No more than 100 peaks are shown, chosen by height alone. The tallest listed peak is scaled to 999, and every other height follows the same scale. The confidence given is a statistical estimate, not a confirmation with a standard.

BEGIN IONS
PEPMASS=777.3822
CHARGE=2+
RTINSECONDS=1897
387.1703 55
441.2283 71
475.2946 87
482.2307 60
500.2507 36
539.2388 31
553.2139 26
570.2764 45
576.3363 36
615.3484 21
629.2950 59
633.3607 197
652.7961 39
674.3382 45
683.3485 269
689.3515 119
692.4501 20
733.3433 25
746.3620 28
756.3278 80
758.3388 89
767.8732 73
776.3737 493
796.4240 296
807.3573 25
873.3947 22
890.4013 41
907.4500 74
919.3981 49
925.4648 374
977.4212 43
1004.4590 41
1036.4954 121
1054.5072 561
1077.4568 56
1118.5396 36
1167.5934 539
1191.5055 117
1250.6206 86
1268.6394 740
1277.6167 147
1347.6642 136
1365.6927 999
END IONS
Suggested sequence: (+57.02)-MPTLEEYGTNLTK
Match confidence: 75%
Alternative assignments: M(+57.02)PTLEEYGTNLTK (prob. 15%)
Neutral mass: 1552.750 Da
Matched peaks, taking the likeliest candidate:
387.1703 → b3
475.2946 → y4
500.2507 → b4
570.2764 → internal PTLEE
576.3363 → y5
615.3484 → y6-H2O
629.2950 → b5
633.3607 → y6
674.3382 → y12-H2O 2+
683.3485 → y12 2+
733.3433 → internal PTLEEY
758.3388 → b6
796.4240 → y7
907.4500 → y8-H2O
925.4648 → y8
1036.4954 → y9-H2O
1054.5072 → y9
1167.5934 → y10
1250.6206 → y11-H2O
1268.6394 → y11
1365.6927 → y12

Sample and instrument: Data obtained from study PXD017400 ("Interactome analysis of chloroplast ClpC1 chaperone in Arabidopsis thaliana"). Species sampled: Arabidopsis thaliana. Sample details: material: rosette leaf, StrepTactin affinity eluate. Peptides were generated by digestion with trypsin. Data acquired on Q Exactive.